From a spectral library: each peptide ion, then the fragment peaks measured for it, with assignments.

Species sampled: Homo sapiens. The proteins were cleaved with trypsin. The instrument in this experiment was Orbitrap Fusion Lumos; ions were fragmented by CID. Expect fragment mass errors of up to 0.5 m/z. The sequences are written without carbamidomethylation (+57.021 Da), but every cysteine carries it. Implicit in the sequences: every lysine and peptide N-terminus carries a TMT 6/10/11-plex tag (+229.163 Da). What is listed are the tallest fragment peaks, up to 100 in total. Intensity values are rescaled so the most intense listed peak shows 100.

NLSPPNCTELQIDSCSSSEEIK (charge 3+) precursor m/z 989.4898
'344.20' '4' [b1]
'376.28' '39' [y1]
'377.30' '8' [y1 isotope]
'457.26' '8' [b2]
'489.31' '13' [y2]
'490.37' '2' [y2 isotope]
'526.26' '4' [b3-H2O]
'543.37' '4'
'544.32' '61' [b3]
'545.35' '17' [b3 isotope]
'612.72' '4'
'618.41' '13' [y3]
'619.38' '4' [y3 isotope]
'622.14' '5'
'678.44' '6'
'679.07' '3'
'733.61' '3'
'742.63' '5'
'747.42' '9' [y4]
'748.42' '4' [y4 isotope]
'768.56' '4'
'772.43' '3'
'799.23' '24' [b12++]
'804.68' '4'
'806.32' '5' [y12++]
'806.98' '2'
'812.20' '2'
'833.50' '4'
'834.44' '11' [y5]
'835.45' '5'
'852.48' '4' [b6]
'863.59' '3'
'880.86' '2'
'882.30' '4'
'900.02' '12' [b14++]
'913.47' '2'
'921.45' '9' [y6]
'922.44' '5' [y6 isotope]
'940.33' '6'
'941.36' '3'
'947.43' '3'
'948.91' '3'
'953.61' '3'
'956.98' '6'
'957.86' '14'
'971.26' '4'
'977.39' '3'
'978.09' '6' [y15++]
'995.40' '3' [b7-NH3]
'1008.47' '8' [y7]
'1009.49' '11'
'1023.55' '2' [b16++]
'1058.41' '2'
'1059.36' '2'
'1067.21' '4'
'1092.83' '3'
'1102.13' '4'
'1108.39' '2'
'1110.99' '3'
'1113.56' '4' [b8]
'1124.22' '3'
'1157.61' '3'
'1166.35' '4'
'1168.54' '7' [y8]
'1169.51' '6' [y8 isotope]
'1175.40' '3'
'1203.54' '4'
'1212.33' '26' [y19++]
'1212.97' '12'
'1222.69' '4'
'1231.06' '11'
'1237.38' '5'
'1238.48' '2'
'1239.85' '21' [b20++]
'1240.64' '3'
'1242.49' '9' [b9]
'1243.49' '6' [b9 isotope]
'1255.46' '8'
'1256.42' '8'
'1282.50' '4'
'1287.70' '17'
'1296.59' '100' [b21++]
'1297.60' '2'
'1352.49' '2'
'1355.64' '9' [b10]
'1356.63' '6' [b10 isotope]
'1370.51' '10' [y10]
'1371.57' '10' [y10 isotope]
'1466.66' '3'
'1483.66' '12' [y11 or b11]
'1484.65' '12'
'1596.72' '8' [b12]
'1597.68' '11'
'1598.73' '3'
'1712.66' '3'
'1788.60' '4'
'1806.53' '2'
'1934.59' '6'
'1935.61' '5'
'1936.55' '2'
Posterior probability: 0.99